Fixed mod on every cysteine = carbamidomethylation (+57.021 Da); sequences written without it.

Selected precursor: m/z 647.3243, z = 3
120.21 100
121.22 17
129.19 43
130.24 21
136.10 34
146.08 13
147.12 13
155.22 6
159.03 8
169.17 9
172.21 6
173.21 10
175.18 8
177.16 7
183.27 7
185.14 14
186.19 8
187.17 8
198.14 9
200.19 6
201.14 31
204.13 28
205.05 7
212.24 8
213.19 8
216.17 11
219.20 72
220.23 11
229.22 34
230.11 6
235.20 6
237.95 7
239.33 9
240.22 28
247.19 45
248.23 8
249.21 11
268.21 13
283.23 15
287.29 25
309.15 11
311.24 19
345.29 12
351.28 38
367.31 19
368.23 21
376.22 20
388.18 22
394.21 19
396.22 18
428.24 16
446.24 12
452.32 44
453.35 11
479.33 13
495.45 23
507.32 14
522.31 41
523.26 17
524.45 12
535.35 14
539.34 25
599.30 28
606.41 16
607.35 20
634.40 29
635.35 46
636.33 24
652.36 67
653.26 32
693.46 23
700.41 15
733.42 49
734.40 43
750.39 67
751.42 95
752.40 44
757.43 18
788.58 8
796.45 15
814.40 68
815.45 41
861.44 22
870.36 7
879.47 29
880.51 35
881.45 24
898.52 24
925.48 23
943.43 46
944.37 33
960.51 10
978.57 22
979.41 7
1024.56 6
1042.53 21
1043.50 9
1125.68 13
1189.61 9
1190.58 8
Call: QQAGPGLVFVEGGTFTM[+15.9949]GK
Probability: 99%
Other possibilities: nothing close
Modified residues: oxidation on M17
Chemical formula: C86H134N22O27S
Monoisotopic mass: 1938.9509 Da
Error: +0.1 ppm
Bond coverage: 13 of 18
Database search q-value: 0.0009
Observed mass: 1938.951 Da
Stretches of unproven order: Q1-G6
Fragment matches:
147.12: y1
204.13: y2
351.28: y3
452.32: y4
599.30: y5
700.41: y6
757.43: y7
814.40: y8
943.43: y9
1042.53: y10
1189.61: y11
539.34: b6
652.36: b7
751.42: b8
898.52: b9
187.17: y2-NH3
925.48: y9-H2O
1024.56: y10-H2O
368.23: b4-NH3
634.40: b7-H2O
635.35: b7-NH3
733.42: b8-H2O
880.51: b9-H2O
229.22: a2
129.19: y1-H2O or b2(2+)
120.21: immonium F
453.35: y4 isotope
636.33: b7-NH3 isotope
653.26: b7 isotope
752.40: b8 isotope
815.45: y8 isotope
881.45: b9-H2O isotope
944.37: y9 isotope
1043.50: y10 isotope
1190.58: y11 isotope

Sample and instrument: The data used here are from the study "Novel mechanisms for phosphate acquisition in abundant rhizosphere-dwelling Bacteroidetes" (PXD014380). This sample is of Flavobacterium sp. 316 origin. Cultures in Minimal A medium (glucose) with 1.4 mM or 50 µM KH2PO4, harvested mid-exponential (~18 h); tryptic peptides, nanoLC reversed phase C18 (PepMap), Orbitrap Fusion, HCD with ion trap MS2, label-free quantification (MaxQuant). Conditions of this sample: strain: DSM2064 (UW101); treatment: phosphate replete; dose: 1.4 mM KH2PO4; medium: Minimal A medium with glucose. The digesting enzyme was trypsin. Note that the instrument was Orbitrap Fusion ETD. The fragment scans are low resolution (about ±0.5 m/z).